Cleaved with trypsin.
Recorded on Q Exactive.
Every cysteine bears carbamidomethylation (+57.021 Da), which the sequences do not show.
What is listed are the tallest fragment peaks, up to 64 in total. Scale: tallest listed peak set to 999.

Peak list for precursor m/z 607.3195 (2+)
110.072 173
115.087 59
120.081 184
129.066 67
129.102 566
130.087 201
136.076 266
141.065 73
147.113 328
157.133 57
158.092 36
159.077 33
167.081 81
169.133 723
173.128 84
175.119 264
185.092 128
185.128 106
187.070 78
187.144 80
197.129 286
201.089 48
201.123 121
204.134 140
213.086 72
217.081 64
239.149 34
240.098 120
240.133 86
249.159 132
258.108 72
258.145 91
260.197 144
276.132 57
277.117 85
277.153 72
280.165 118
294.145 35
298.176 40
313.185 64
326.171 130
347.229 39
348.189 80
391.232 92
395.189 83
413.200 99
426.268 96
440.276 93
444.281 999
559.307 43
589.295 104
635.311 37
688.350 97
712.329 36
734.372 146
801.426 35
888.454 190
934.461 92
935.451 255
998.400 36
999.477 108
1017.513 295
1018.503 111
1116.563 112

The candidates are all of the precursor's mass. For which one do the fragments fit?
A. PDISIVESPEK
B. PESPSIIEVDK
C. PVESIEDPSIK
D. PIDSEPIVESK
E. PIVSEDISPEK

C, i.e. PVESIEDPSIK. Totals of matched b and y ions: 8 for A, 2 for B, 12 for C, 6 for D and 3 for E.

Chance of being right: 99%
Ion assignments: 129.10 -> y1-18, 130.09 -> y1-17, 147.11 -> y1, 167.08 -> internal PS-18, 169.13 -> a2, 173.13 -> internal SI-28, 185.09 -> internal PS, 197.13 -> b2, 201.12 -> internal SI, 213.09 -> internal DP, 217.08 -> internal ES, 260.20 -> y2, 298.18 -> a3, 326.17 -> b3, 347.23 -> y3, 395.19 -> b4-18, 413.20 -> b4, 426.27 -> y4-18, 444.28 -> y4, 559.31 -> y5, 688.35 -> y6, 801.43 -> y7, 1017.51 -> y9, 1116.56 -> y10